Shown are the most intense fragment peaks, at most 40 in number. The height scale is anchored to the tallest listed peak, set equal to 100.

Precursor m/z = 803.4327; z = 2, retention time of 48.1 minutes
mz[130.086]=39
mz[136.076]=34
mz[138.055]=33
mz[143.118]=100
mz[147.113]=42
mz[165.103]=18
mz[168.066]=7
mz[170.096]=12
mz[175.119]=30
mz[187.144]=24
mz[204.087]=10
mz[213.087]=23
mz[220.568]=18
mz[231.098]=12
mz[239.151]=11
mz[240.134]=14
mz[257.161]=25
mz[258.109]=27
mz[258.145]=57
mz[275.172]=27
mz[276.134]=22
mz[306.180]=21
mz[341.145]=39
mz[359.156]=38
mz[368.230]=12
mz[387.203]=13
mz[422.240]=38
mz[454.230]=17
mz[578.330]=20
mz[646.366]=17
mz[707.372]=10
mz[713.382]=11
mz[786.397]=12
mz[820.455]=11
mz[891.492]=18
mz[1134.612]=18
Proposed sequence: GAETIDKALEGVFQK [90%]
Mods: none | Monoisotopic mass: 1604.8410 Da | Error: +6.1 ppm | Cleavages seen: 10 of 14 | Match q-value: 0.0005 | Neutral mass: 1604.851 Da | Order not fixed by the main ion series: G1-E3, D6-K7, G11-V12
Matched peaks: y1-NH3 (130.086), y1 (147.113), int. ET-H2O (213.087), int. ET (231.098), y2-H2O (257.161), b3 (258.109), y2-NH3 (258.145), y2 (275.172), int. FQ (276.134), b4-H2O (341.145), b4 (359.156), y3 (422.240), b5-H2O (454.230), y5 (578.330), y6 (707.372), b8 (786.397), y7 (820.455), y8 (891.492), y10 (1134.612)

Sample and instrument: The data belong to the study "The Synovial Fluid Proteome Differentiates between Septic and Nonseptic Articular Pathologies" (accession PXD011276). The sample material stems from Equus caballus. Digestion enzyme: trypsin. Run on Q Exactive.